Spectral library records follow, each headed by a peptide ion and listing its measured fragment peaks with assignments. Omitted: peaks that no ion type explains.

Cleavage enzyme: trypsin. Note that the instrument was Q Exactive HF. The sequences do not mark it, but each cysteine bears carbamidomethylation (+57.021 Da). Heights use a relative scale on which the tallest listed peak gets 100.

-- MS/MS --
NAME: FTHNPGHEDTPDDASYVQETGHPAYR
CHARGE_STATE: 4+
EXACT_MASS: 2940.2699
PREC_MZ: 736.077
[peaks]
- 506.27 = 100 "y4"
- 1058.51 = 63 "y9"
- 801.40 = 55 "y7"
- 930.44 = 52 "y8"
- 700.35 = 39 "y6"
- 1157.57 = 35 "y10"
- 802.33 = 30 "b15-H2O++"
- 903.40 = 26 "y16++"
- 252.11 = 24 "internal HN"
- 328.11 = 23 "internal PDD"
- 1041.47 = 12 "y9-NH3"
- 732.29 = 12 "b13++"
- 518.22 = 12 "b9++"
- 643.33 = 11 "y5"
- 368.17 = 11 "b3-H2O"
- 811.33 = 11 "b15++"
- 500.22 = 11 "b4"
- 221.13 = 10 "a2"
- 568.74 = 10 "b10++"
- 579.29 = 9 "y10++"
- 386.18 = 8 "b3"
- 396.18 = 8 "b7++"
- 1136.48 = 8 "b10"
- 521.25 = 8 "y9-NH3++"
- 883.85 = 8 "b16-H2O++"
- 536.21 = 8 "internal PGHED"
- 797.36 = 7 "y14++"
- 520.74 = 7 "y9-H2O++"
Confidence in the match: 99%

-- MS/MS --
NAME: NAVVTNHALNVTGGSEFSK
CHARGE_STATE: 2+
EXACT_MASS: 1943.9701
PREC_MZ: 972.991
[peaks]
- 285.16 = 100 "b3"
- 186.09 = 75 "b2"
- 1138.56 = 52 "y11"
- 1209.60 = 51 "y12"
- 1346.65 = 46 "y13"
- 812.37 = 46 "y8"
- 1025.47 = 44 "y10"
- 964.47 = 27 "parent-NH3++"
- 1561.75 = 26 "y15"
- 711.33 = 22 "y7"
- 158.09 = 21 "a2"
- 381.21 = 19 "y3"
- 234.14 = 19 "y2"
- 147.11 = 19 "y1"
- 1133.60 = 18 "b11"
- 830.91 = 16 "y16++"
- 880.45 = 16 "y17++"
- 807.41 = 13 "b8"
- 736.37 = 12 "b7"
Confidence in the match: 99%

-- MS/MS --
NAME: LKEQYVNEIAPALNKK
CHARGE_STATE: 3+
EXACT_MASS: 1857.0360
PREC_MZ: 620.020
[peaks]
- 129.10 = 100 "y1-H2O"
- 670.42 = 99 "y6"
- 136.08 = 73 "Imm-Y"
- 741.46 = 60 "y7"
- 335.72 = 48 "y6++"
- 1004.50 = 42 "b8"
- 147.11 = 39 "y1"
- 130.09 = 27 "y1-NH3"
- 573.37 = 20 "y5"
- 854.54 = 19 "y8"
- 524.32 = 15 "internal PALNK"
- 761.41 = 15 "b6"
- 875.46 = 14 "b7"
- 744.39 = 13 "b6-NH3"
- 502.75 = 13 "b8++"
- 502.34 = 12 "y4"
- 242.19 = 11 "b2"
- 389.25 = 7 "y3"
- 396.22 = 7 "internal PALN"
- 381.21 = 7 "b6++"
Confidence in the match: 99%